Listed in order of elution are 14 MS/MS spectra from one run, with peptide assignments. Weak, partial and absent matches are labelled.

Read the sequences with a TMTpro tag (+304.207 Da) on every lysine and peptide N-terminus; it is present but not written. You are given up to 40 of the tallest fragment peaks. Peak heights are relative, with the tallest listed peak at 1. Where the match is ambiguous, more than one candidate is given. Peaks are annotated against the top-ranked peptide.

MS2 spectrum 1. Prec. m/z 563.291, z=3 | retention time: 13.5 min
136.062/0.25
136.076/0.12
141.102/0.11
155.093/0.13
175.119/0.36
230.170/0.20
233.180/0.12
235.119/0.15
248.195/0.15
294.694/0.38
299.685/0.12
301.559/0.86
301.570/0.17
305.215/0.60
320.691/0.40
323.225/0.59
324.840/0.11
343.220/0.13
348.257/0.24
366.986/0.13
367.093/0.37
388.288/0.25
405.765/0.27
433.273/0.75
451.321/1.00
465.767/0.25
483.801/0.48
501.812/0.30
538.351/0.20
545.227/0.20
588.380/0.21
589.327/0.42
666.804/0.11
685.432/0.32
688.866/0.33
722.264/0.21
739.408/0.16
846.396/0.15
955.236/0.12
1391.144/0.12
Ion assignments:
* 294.694 = y(2)++
* 305.215 = cleaved tag
* 343.220 = y(3)++
* 433.273 = b(1)+
* 451.321 = y(1)+
* 588.380 = y(2)+
* 589.327 = b(3)-H3PO4+
* 685.432 = y(3)+
Ranking:
1. QSS(ph)PAM(ox)PHK at M+1 | possible
2. QS(ph)SPAM(ox)PHK at M+1 | unlikely
Measured neutral mass: 1686.851 Da (M+1 peak)

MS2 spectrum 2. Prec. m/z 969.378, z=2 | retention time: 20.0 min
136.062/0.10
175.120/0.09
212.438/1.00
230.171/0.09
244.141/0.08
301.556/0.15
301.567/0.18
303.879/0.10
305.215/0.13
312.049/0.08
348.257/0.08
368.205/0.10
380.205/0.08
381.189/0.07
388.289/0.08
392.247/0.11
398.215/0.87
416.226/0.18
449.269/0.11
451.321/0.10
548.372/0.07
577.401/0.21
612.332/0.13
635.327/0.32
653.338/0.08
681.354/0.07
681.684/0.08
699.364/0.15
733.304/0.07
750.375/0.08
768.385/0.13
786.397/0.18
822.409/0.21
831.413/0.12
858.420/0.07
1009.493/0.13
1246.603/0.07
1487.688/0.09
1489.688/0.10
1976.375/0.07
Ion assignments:
* 175.120 = y(1)+
* 244.141 = y(2)-H3PO4+
* 305.215 = cleaved tag
* 392.247 = b(1)+
* 398.215 = y(4)-H3PO4+
* 449.269 = b(2)+
* 612.332 = b(3)+
* 681.354 = b(4)-H2O+
* 699.364 = b(4)+
* 733.304 = y(7)-H3PO4+
* 768.385 = b(5)-H2O+
* 786.397 = b(5)+
* 1009.493 = b(8)-H3PO4+
Ranking:
1. SGYSSPGS(ph)PGT(ph)PGS(ph)R | probable
Explained intensity: 36%
Protein: Microtubule-associated protein tau (Mapt, P10637)
Protein's organism: Mus musculus
Measured neutral mass: 1936.741 Da

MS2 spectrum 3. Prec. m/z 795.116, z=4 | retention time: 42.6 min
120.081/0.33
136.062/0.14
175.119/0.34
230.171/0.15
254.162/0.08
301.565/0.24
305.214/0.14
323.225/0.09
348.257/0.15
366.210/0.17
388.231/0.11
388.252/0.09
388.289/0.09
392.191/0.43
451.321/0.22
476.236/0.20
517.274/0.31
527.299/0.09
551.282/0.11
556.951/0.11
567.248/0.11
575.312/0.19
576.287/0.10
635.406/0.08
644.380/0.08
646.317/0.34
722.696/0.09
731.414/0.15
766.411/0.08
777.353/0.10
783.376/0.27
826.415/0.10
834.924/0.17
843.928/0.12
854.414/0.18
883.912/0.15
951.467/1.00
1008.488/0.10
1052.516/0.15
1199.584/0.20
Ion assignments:
* 120.081 = immonium F
* 175.119 = y(1)+
* 254.162 = internal PR
* 305.214 = cleaved tag
* 366.210 = b(4)-H3PO4++
* 388.231 = y(3)+
* 392.191 = y(6)++
* 476.236 = y(8)++
* 517.274 = y(4)+
* 576.287 = b(7)-H3PO4++
* 644.380 = b(3)-H2O+
* 646.317 = y(5)+
* 731.414 = b(4)-H3PO4+
* 783.376 = y(6)+
* 854.414 = y(7)+
* 883.912 = b(13)-H3PO4++
* 951.467 = y(8)+
* 1052.516 = y(9)+
* 1199.584 = y(10)+
Ranking:
1. RNSS(ph)PRS(ph)PTNSSEIFTPAHEENVR at M+1 | likely
2. RNS(ph)SPRS(ph)PTNSSEIFTPAHEENVR at M+1 | unlikely
Protein: Mapk-regulated corepressor-interacting protein 1 (Mcrip1, Q3UGS4)
Protein's organism: Mus musculus
Measured neutral mass: 3176.435 Da (M+1 peak)

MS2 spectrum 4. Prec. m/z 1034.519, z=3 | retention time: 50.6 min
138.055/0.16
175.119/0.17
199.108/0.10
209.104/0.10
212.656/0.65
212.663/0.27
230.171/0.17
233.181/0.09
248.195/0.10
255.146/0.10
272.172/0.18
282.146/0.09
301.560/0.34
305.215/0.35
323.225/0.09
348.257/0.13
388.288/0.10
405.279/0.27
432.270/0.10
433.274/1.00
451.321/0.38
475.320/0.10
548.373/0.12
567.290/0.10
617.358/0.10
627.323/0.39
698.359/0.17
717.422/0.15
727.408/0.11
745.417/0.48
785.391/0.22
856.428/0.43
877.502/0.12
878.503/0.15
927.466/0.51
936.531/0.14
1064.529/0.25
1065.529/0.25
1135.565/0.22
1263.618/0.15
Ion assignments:
* 175.119 = y(1)+
* 199.108 = internal PT
* 209.104 = internal AH
* 255.146 = y(2)-NH3+
* 272.172 = y(2)+
* 305.215 = cleaved tag
* 405.279 = a(1)+
* 433.274 = b(1)+
* 617.358 = b(3)+
* 627.323 = y(6)+
* 698.359 = y(7)+
* 717.422 = a(4)+
* 727.408 = b(4)-H2O+
* 745.417 = b(4)+
* 785.391 = y(8)+
* 856.428 = y(9)+
* 927.466 = y(10)+
* 1064.529 = y(11)+
* 1065.529 = y(11)+ iso1
* 1135.565 = y(12)+
* 1263.618 = y(13)+
Ranking:
1. QPSQPTTS(ph)QSLGQLQAHAASAPGSNPR at M+1 | unlikely
2. QPSQPTT(ph)SQSLGQLQAHAASAPGSNPR at M+1 | unlikely
3. QPSQPT(ph)TSQSLGQLQAHAASAPGSNPR at M+1 | unlikely
4. QPSQPTTSQS(ph)LGQLQAHAASAPGSNPR at M+1 | unlikely
Measured neutral mass: 3100.535 Da (M+1 peak)

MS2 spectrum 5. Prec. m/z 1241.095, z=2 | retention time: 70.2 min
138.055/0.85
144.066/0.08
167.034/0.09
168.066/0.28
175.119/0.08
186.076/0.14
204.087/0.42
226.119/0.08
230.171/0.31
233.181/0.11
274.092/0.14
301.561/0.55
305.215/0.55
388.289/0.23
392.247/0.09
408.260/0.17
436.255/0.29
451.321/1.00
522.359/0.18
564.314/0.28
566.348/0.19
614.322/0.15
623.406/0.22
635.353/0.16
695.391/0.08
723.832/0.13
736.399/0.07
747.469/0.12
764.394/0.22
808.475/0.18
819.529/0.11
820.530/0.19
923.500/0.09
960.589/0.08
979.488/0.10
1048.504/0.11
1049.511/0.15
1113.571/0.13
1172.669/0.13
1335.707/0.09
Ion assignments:
* 305.215 = cleaved tag
* 408.260 = a(1)+
* 436.255 = b(1)+
* 451.321 = y(1)+
* 564.314 = b(2)+
* 566.348 = y(2)+
* 635.353 = b(3)+
* 695.391 = y(3)+
* 736.399 = a(4)+
* 764.394 = b(4)+
* 808.475 = y(4)+
* 923.500 = y(5)+
* 979.488 = b(6)+
* 1048.504 = b(7)-H3PO4+
* 1335.707 = y(9)+
Ranking:
1. MQAESQS(ph)PTN(deam)VDLEDK | likely
2. MQAESQS(ph)PTNVDLEDK at M+1 | unlikely
Protein: 182 kDa tankyrase-1-binding protein (Tnks1bp1, P58871)
Protein's organism: Mus musculus
Measured neutral mass: 2480.175 Da

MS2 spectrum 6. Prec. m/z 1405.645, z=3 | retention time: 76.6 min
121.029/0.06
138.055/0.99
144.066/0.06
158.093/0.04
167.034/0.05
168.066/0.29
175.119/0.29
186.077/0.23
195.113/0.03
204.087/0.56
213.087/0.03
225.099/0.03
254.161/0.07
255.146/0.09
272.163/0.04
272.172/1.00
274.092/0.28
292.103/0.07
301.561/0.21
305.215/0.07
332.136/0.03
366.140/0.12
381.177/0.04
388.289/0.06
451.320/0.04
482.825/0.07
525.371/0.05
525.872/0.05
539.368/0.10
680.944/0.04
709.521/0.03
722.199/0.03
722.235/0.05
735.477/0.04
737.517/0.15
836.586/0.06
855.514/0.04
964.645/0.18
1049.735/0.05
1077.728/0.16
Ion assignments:
* 158.093 = y(1)-NH3+
* 175.119 = y(1)+
* 254.161 = y(2)-H2O+
* 255.146 = y(2)-NH3+
* 272.172 = y(2)+
* 305.215 = cleaved tag
* 482.825 = b(3)++
* 539.368 = b(4)++
* 680.944 = b(7)++
* 709.521 = a(1)+
* 722.235 = internal PVS(ph)DNE
* 737.517 = b(1)+
* 836.586 = b(2)+
* 855.514 = b(10)++
* 964.645 = b(3)+
* 1049.735 = a(4)+
* 1077.728 = b(4)+
Ranking:
1. KVQIPVSHPDPEPVS(ph)DNEDDS(ph)YDEEVHDPR at M+2 | unlikely
2. KVQIPVSHPDPEPVSDNEDDS(ph)Y(ph)DEEVHDPR at M+2 | unlikely
3. KVQIPVSHPDPEPVS(ph)DNEDDSY(ph)DEEVHDPR at M+2 | unlikely
Protein: Tight junction protein 1 (Tjp1, P39447)
Protein's organism: Mus musculus
Measured neutral mass: 4213.913 Da (M+2 peak)

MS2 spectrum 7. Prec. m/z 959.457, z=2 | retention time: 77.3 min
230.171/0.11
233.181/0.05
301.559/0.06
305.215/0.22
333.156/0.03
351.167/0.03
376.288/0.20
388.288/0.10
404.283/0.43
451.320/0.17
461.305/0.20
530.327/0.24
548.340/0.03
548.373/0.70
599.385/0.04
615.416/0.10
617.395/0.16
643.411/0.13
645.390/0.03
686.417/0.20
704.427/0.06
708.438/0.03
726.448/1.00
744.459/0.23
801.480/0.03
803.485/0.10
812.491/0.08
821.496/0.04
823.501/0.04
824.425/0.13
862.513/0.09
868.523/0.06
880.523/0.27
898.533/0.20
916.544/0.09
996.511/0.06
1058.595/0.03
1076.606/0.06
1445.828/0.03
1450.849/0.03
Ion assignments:
* 305.215 = cleaved tag
* 376.288 = a(1)+
* 404.283 = b(1)+
* 451.320 = y(1)+
* 461.305 = b(2)+
* 530.327 = b(3)-H3PO4+
* 548.373 = y(2)+
* 617.395 = y(3)-H3PO4+
* 643.411 = b(4)-H3PO4+
* 704.427 = y(4)-H3PO4+
* 801.480 = y(5)-H3PO4+
* 824.425 = b(5)-H3PO4+
* 898.533 = y(6)-H3PO4+
* 996.511 = y(6)+
Ranking:
1. VGS(ph)LT(ph)PPSS(ph)PK | probable
Explained intensity: 50%
Protein: AP2-associated protein kinase 1 (Aak1, Q3UHJ0)
Protein's organism: Mus musculus
Measured neutral mass: 1916.899 Da

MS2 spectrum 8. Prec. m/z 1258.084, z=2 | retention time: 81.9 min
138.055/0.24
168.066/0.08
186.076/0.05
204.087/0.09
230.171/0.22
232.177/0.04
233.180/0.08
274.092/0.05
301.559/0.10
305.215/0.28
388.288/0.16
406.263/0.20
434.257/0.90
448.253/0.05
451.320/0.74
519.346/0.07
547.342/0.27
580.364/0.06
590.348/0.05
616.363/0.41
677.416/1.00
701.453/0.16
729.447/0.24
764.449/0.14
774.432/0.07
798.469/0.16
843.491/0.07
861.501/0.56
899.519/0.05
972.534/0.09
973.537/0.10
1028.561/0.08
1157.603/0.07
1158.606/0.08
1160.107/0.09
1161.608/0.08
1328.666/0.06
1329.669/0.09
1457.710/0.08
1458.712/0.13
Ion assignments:
* 305.215 = cleaved tag
* 406.263 = a(1)+
* 434.257 = b(1)+
* 451.320 = y(1)+
* 519.346 = a(2)+
* 547.342 = b(2)+
* 580.364 = y(2)+
* 616.363 = b(3)-H3PO4+
* 677.416 = y(3)+
* 729.447 = b(4)-H3PO4+
* 764.449 = y(4)+
* 843.491 = y(5)-H2O+
* 861.501 = y(5)+
* 972.534 = y(6)-H2O+
* 973.537 = y(6)-H2O+ iso1
* 1161.608 = y(8)+
Ranking:
1. ELS(ph)LS(ph)TEEGNEPSPEK at M+1 | possible
2. ELS(ph)LST(ph)EEGNEPSPEK at M+1 | possible
3. ELSLS(ph)T(ph)EEGNEPSPEK at M+1 | unlikely
Protein: Transcription factor HIVEP2 (Hivep2, Q3UHF7)
Protein's organism: Mus musculus
Measured neutral mass: 2514.153 Da (M+1 peak)

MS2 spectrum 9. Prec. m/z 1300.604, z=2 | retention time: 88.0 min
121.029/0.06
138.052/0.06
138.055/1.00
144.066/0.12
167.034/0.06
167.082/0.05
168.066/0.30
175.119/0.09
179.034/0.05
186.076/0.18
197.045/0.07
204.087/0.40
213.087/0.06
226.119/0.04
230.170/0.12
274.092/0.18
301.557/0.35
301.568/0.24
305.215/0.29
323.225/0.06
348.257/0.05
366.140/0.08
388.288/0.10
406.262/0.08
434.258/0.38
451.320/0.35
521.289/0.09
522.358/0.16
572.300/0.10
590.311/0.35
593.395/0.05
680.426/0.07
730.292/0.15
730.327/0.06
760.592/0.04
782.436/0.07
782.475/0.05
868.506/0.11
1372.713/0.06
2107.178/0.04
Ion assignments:
* 305.215 = cleaved tag
* 406.262 = a(1)+
* 434.258 = b(1)+
* 451.320 = y(1)+
* 521.289 = b(2)+
* 522.358 = y(2)+
* 590.311 = b(3)-H3PO4+
* 593.395 = y(3)+
* 680.426 = y(4)+
* 868.506 = y(6)+
Ranking:
1. ESS(ph)PLYS(ph)PGFSDSTSAAK at M+1 | possible
2. ESS(ph)PLY(ph)SPGFSDSTSAAK at M+1 | unlikely
3. ESS(ph)PLYSPGFS(ph)DSTSAAK at M+1 | unlikely
4. ESSPLY(ph)S(ph)PGFSDSTSAAK at M+1 | unlikely
Protein: Microtubule-associated protein 1B (Map1b, P14873)
Protein's organism: Mus musculus
Measured neutral mass: 2599.193 Da (M+1 peak)

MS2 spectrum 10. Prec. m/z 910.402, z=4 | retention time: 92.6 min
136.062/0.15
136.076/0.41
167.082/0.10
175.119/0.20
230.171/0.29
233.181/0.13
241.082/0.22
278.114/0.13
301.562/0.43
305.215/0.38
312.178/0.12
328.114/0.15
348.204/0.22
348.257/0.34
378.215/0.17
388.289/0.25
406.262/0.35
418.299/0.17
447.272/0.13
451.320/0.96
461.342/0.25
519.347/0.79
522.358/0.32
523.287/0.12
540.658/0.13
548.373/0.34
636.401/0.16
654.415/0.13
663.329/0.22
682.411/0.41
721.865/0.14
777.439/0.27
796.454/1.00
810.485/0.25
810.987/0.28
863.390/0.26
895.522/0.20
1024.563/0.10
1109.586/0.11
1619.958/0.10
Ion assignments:
* 136.076 = immonium Y
* 175.119 = y(1)+
* 305.215 = cleaved tag
* 312.178 = y(2)+
* 406.262 = b(1)+
* 519.347 = b(2)+
* 654.415 = a(3)+
* 682.411 = b(3)+
* 777.439 = y(7)-CH4SO+
* 796.454 = b(4)+
* 895.522 = b(5)+
* 1024.563 = b(6)+
Ranking:
1. TLYNVEEEDNTPSTHFS(ph)PPSS(ph)PSM(ox)VVHR at M+1 | unlikely
2. TLYNVEEEDNT(ph)PSTHFSPPSS(ph)PSM(ox)VVHR at M+1 | unlikely
3. TLYNVEEEDNT(ph)PSTHFS(ph)PPSSPSM(ox)VVHR at M+1 | unlikely
4. TLYNVEEEDNTPSTHFS(ph)PPSSPS(ph)M(ox)VVHR at M+1 | unlikely
Measured neutral mass: 3637.579 Da (M+1 peak)

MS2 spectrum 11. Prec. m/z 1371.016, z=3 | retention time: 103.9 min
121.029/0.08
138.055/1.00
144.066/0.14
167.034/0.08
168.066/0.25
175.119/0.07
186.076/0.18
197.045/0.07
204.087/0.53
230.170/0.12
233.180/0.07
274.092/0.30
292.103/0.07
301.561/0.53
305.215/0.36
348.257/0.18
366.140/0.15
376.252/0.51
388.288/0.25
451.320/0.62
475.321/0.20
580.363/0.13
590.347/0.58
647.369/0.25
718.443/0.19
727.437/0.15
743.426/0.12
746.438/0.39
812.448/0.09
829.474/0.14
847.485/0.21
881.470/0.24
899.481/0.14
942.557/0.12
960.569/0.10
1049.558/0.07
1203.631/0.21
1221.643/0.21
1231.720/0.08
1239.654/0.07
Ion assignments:
* 305.215 = cleaved tag
* 348.257 = a(1)+
* 376.252 = b(1)+
* 451.320 = y(1)+
* 475.321 = b(2)+
* 580.363 = y(2)+
* 590.347 = b(3)+
* 647.369 = b(4)+
* 718.443 = a(5)+
* 743.426 = y(3)+
* 746.438 = b(5)+
* 812.448 = y(4)-H3PO4+
* 829.474 = b(6)-H2O+
* 847.485 = b(6)+
* 899.481 = y(5)-H3PO4+
* 942.557 = b(7)-H2O+
* 960.569 = b(7)+
* 1231.720 = b(10)+
* 1239.654 = y(9)-H3PO4+
Ranking:
1. AVDGVTLTGINQTGDQS(ph)GQNKPGSVSS(ph)YEK at M+1 | possible
2. AVDGVTLTGINQT(ph)GDQSGQNKPGSVSS(ph)YEK at M+1 | unlikely
3. AVDGVTLT(ph)GINQTGDQSGQNKPGSVSS(ph)YEK at M+1 | unlikely
Measured neutral mass: 4110.026 Da (M+1 peak)

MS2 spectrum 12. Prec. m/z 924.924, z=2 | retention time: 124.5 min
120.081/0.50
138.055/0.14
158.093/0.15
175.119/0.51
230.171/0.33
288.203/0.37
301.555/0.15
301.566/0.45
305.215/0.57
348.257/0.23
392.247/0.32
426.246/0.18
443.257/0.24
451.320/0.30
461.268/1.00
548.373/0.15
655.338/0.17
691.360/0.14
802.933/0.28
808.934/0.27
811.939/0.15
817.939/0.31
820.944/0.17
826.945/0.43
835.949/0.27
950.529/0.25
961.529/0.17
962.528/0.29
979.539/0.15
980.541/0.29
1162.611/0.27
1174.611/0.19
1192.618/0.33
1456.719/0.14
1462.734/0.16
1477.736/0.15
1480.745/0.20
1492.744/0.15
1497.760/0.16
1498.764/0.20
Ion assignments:
* 120.081 = immonium F
* 158.093 = y(1)-NH3+
* 175.119 = y(1)+
* 288.203 = y(2)+
* 305.215 = cleaved tag
* 392.247 = b(1)+
* 426.246 = y(7)-H3PO4++
* 461.268 = b(2)-H3PO4+
* 979.539 = y(8)-H3PO4+
* 980.541 = y(8)-H3PO4+ iso1
Ranking:
1. SS(ph)PDQFLFSS(ph)LR at M+1 | possible
2. SS(ph)PDQFLFS(ph)SLR at M+1 | unlikely
Measured neutral mass: 1847.833 Da (M+1 peak)

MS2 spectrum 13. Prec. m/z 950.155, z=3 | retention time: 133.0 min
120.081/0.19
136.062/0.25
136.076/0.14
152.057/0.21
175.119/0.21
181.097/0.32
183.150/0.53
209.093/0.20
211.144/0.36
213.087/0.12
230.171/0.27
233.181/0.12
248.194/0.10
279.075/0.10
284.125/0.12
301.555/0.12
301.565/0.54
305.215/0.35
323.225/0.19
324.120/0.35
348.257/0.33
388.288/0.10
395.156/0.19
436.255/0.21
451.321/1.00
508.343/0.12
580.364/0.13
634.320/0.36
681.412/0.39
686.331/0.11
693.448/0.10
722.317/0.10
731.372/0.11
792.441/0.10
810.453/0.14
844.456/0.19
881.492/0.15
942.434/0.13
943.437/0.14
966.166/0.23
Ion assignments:
* 284.125 = internal PDA
* 305.215 = cleaved tag
* 436.255 = b(1)+
* 451.321 = y(1)+
* 580.364 = y(2)+
* 634.320 = b(3)-H3PO4+
* 681.412 = y(3)+
* 731.372 = b(4)-H3PO4+
* 792.441 = y(4)-H2O+
* 810.453 = y(4)+
* 844.456 = b(5)-H3PO4+
* 881.492 = y(5)+
* 942.434 = b(5)+
* 943.437 = b(5)+ iso1
Ranking:
1. MES(ph)PIPILPLPT(ph)PDAETEK at M+2 | probable
Explained intensity: 39%
Measured neutral mass: 2847.443 Da (M+2 peak)

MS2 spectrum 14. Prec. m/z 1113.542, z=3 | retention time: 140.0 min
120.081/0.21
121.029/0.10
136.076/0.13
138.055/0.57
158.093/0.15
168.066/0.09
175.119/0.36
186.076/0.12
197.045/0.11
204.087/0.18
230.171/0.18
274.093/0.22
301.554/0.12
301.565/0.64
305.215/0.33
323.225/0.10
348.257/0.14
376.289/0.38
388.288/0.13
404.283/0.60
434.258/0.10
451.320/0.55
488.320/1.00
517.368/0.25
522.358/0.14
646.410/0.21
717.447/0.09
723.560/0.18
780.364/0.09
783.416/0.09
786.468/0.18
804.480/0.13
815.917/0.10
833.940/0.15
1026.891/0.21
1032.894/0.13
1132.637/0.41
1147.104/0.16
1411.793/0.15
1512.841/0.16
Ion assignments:
* 120.081 = immonium F
* 158.093 = y(1)-NH3+
* 175.119 = y(1)+
* 305.215 = cleaved tag
* 376.289 = a(1)+
* 404.283 = b(1)+
* 488.320 = y(4)+
* 517.368 = b(2)+
* 646.410 = b(3)+
* 717.447 = b(4)+
* 786.468 = b(5)-H2O+
* 804.480 = b(5)+
* 1132.637 = y(10)+
* 1411.793 = y(13)-H3PO4+
* 1512.841 = y(14)-H3PO4+
Ranking:
1. VLEASPGRPSS(ph)M(ox)DTPLS(ph)PTAFIDSILR at M+1 | unlikely
2. VLEASPGRPS(ph)SM(ox)DTPLS(ph)PTAFIDSILR at M+1 | unlikely
3. VLEASPGRPSSM(ox)DT(ph)PLS(ph)PTAFIDSILR at M+1 | unlikely
4. VLEAS(ph)PGRPSSM(ox)DTPLS(ph)PTAFIDSILR at M+1 | unlikely
Protein: Heat shock factor protein 1 (Hsf1, P38532)
Protein's organism: Mus musculus
Measured neutral mass: 3337.604 Da (M+1 peak)

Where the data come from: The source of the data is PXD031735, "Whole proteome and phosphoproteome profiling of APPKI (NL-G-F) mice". Source species: Mus musculus. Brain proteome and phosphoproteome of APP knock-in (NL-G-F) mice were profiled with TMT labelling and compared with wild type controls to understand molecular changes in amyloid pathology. Brains lysed, digested, labeled with 16 TMT tags and pooled; basic pH RP fractionation, 95% phosphopeptide enrichment and 5% whole proteome; nano-LC 2.5 h (proteome) or 4 h (phospho) gradient on Q Exactive HF. Experimental condition: material: brain. For digestion, trypsin was used. Which instrument and fragmentation? Q Exactive HF and HCD.